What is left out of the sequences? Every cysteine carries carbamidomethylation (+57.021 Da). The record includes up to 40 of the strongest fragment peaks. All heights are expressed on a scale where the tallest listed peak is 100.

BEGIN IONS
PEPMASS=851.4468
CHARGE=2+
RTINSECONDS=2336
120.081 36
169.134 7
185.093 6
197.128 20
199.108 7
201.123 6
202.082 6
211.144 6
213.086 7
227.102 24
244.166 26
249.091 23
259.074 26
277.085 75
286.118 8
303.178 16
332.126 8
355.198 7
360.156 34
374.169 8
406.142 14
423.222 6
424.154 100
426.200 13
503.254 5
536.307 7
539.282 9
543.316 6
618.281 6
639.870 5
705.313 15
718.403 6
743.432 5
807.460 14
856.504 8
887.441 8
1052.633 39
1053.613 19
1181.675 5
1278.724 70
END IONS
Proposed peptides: no confident match

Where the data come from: The peptides come from proteins digested with trypsin. Recorded with HCD fragmentation (instrument: Q Exactive).